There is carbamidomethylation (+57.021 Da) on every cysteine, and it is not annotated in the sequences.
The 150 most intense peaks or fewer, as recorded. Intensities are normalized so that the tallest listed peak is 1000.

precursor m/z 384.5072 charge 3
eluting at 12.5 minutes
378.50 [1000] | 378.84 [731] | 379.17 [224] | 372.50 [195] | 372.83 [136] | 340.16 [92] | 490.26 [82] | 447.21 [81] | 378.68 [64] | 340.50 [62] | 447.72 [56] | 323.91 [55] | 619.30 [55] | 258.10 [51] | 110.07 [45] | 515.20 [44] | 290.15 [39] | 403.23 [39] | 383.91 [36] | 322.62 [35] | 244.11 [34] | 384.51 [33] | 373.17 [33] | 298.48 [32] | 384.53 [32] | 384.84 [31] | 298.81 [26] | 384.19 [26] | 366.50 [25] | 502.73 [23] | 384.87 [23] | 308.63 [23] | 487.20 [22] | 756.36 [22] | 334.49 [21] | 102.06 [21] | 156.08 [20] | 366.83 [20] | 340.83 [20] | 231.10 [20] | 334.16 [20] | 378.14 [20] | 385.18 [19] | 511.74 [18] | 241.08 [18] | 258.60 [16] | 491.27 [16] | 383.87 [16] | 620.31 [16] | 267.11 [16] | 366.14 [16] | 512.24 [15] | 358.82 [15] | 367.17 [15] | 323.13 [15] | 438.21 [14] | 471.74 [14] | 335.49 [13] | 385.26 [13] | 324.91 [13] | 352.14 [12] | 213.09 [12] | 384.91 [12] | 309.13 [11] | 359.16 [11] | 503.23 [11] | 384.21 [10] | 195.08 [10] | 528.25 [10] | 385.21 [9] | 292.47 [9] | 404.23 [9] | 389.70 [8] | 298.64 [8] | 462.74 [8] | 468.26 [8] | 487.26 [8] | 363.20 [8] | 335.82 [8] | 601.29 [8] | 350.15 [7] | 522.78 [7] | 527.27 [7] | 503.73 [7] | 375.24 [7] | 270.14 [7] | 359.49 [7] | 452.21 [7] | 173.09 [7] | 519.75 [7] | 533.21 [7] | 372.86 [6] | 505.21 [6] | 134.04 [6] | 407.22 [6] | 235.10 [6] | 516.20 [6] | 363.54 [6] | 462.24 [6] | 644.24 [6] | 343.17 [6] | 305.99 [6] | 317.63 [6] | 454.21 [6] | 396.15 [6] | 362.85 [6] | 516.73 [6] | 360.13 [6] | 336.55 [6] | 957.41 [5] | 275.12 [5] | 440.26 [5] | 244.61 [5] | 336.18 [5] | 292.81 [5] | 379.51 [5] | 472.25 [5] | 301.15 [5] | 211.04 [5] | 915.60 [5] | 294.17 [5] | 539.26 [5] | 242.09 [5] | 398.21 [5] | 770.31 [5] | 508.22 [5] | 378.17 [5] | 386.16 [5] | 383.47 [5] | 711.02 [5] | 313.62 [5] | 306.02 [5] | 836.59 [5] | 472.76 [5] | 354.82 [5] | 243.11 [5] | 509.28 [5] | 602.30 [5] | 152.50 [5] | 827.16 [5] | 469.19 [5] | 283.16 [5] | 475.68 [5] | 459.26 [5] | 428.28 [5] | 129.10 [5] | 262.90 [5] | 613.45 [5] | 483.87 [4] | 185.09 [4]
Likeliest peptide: EEHHESIRD
Chance of being right: 99%
Not ruled out: none close
Modifications: none; Explained intensity: 67%; Bonds covered: 8 of 8; Measured neutral mass: 1150.500 Da
Peaks accounted for: 102.06: a1 | 110.07: Imm-H | 134.04: y1 | 231.10: a2 | 241.08: b2-18 | 242.09: b2-18+i | 258.10: b4-18^2 | 258.60: b4-18^2+i | 267.11: b4^2 | 275.12: internal HH | 290.15: y2 | 298.48: y7^3 | 298.81: y7^3+i | 301.15: y5-18^2 | 322.62: b5-18^2 | 323.13: b5-18^2+i | 366.14: b6-18^2 | 378.14: b3-18 | 378.50: precursor-18^3 | 378.68: y6^2 | 378.84: precursor-18^3+i | 379.17: precursor-18^3+2i | 379.51: precursor-18^3+3i | 384.51: precursor^3 | 384.84: precursor^3+i | 385.18: precursor^3+2i | 396.15: b3 | 403.23: y3 | 404.23: y3+i | 438.21: y7-18^2 | 447.21: y7^2 | 447.72: y7^2+i | 490.26: y4 | 491.27: y4+i | 502.73: y8-18^2 | 503.23: y8-18^2+i | 503.73: y8-18^2+2i | 505.21: a4 | 511.74: y8^2 | 512.24: y8^2+i | 515.20: b4-18 | 516.20: b4-18+i | 533.21: b4 | 601.29: y5-18 | 602.30: y5-18+i | 619.30: y5 | 620.31: y5+i | 644.24: b5-18 | 756.36: y6

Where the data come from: Recorded for this sample: run type: standard. MS2 fragmentation method: HCD. Sample: chemically synthesised peptides.